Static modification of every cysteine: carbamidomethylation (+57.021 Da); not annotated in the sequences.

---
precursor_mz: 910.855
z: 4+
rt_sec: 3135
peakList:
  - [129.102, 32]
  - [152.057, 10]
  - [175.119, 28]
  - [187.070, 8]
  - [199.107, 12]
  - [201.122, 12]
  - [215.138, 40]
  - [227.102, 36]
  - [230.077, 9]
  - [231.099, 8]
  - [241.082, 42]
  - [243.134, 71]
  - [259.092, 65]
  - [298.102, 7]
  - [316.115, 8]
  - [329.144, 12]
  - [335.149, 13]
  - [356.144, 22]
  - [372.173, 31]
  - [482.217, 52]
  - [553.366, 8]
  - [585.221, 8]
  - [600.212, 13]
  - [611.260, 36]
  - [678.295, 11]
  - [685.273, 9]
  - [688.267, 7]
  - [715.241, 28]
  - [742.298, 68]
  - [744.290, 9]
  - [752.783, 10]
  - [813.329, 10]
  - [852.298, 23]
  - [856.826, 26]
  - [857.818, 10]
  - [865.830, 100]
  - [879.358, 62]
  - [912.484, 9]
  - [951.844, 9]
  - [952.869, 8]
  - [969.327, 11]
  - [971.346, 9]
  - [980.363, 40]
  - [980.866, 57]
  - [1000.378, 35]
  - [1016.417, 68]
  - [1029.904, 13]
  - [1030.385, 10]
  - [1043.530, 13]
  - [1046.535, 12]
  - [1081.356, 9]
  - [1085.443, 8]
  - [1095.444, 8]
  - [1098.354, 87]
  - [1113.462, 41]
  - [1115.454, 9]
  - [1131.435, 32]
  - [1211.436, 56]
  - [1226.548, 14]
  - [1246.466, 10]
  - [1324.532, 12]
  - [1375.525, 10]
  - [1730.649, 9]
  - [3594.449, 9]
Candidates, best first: {"KEDNS[Phospho]EGEEILEEVGGDPEEEDDHHMEFCR": "99%"}
Molecular formula: C144H215N40O65PS2 | Theoretical neutral mass: 3639.3927 Da | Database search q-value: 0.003 | Observed mass: 3639.391 Da | Cleavage: one end was not made by the enzyme | Order taken from the database: K1-E8, G16-D17, P18-E19
Peak labels: y1 at 175.119, internal EG at 187.070, internal PE-28 at 199.107, internal EI-28 at 215.138, internal PE at 227.102, internal DN at 230.077, internal EE-28 at 231.099, internal EE-18 at 241.082, internal EI at 243.134, internal EE at 259.092, internal EGE-18 at 298.102, internal EGE at 316.115, internal VGGD at 329.144, y2 at 335.149, b3-17 at 356.144, internal EEI at 372.173, y3 at 482.217, internal PEEED at 600.212, y4 at 611.260, b12-98^2+ at 678.295, b6-98 at 685.273, y10^2+ at 688.267, internal PEEEDD at 715.241, y5 at 742.298, y11^2+ at 752.783, y13-18^2+ at 856.826, y13^2+ at 865.830, y6 at 879.358, y15^2+ at 951.844, b8 at 969.327, y16-18^2+ at 971.346, y16^2+ at 980.363, y16^2+ 13C at 980.866, b9-98 at 1000.378, y7 at 1016.417, y17^2+ at 1029.904, b9 at 1098.354, b10-98 at 1113.462, y8 at 1131.435, b10 at 1211.436, b11-98 at 1226.548, y9 at 1246.466, b11 at 1324.532, y10 at 1375.525, y13 at 1730.649

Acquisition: The specimen is from Mus musculus. Conditions of this sample: material: CD11b+ myeloid bone marrow cells; genotype: Ptpn11 D61G heterozygous; time: 2 h; medium: serum-free medium; extract: TiO2-enriched phosphopeptides. Enzyme used for proteolysis: trypsin. What were the spectra measured on? Q Exactive.